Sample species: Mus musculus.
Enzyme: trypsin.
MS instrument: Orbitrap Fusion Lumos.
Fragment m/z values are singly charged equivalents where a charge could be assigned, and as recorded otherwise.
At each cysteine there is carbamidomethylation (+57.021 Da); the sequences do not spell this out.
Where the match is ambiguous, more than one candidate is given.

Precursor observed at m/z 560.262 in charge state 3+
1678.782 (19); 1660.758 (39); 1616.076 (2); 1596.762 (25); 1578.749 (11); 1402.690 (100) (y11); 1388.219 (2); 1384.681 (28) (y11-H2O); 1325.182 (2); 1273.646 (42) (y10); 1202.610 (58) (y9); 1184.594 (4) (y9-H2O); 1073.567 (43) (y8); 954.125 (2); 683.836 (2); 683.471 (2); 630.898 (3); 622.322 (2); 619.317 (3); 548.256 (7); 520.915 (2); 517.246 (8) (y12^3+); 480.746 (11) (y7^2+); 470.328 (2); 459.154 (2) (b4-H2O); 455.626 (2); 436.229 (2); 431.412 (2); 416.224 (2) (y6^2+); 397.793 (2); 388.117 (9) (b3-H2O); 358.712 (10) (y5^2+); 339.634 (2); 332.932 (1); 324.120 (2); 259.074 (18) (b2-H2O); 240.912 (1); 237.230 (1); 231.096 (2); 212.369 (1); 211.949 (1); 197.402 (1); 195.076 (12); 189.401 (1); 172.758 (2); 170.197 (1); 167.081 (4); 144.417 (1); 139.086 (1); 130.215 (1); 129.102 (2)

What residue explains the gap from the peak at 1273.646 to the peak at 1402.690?
gap=129.044; residue=glutamate (E); residue mass=129.043

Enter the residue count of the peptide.
A total of 13 residues.

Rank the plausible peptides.
EM[+15.9949]EAELEDERKQR
Confidence: near certain